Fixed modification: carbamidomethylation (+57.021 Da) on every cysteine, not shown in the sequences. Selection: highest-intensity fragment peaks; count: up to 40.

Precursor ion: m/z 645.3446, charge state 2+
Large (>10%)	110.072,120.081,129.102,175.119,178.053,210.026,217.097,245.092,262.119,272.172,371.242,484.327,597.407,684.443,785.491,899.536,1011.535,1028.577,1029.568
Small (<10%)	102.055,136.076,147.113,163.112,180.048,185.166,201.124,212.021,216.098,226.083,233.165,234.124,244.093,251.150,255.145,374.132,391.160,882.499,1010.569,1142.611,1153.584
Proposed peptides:
#1 FNENTSLIVPR | 0.99
Mods: none; Molecular formula: C57H92N16O18; Monoisotopic mass: 1288.6776 Da; Intensity explained: 76%; Bond coverage: 10 of 10; Measured neutral mass: 1288.675 Da
Identified fragments:
ion	m/z
imm E	102.055
imm F	120.081
y1	175.119
internal SL	201.124
internal NT	216.098
internal NE-H2O	226.083
a2	234.124
internal NE	244.093
b2-NH3	245.092
y2-NH3	255.145
b2	262.119
y2	272.172
y3	371.242
b3-NH3	374.132
b3	391.160
y4	484.327
y5	597.407
y6	684.443
y7	785.491
y8-NH3	882.499
y8	899.536
y9-H2O	1010.569
y9-NH3	1011.535
y9	1028.577
y10	1142.611

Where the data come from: Protease for the digest: trypsin. Acquisition: HCD on Q Exactive.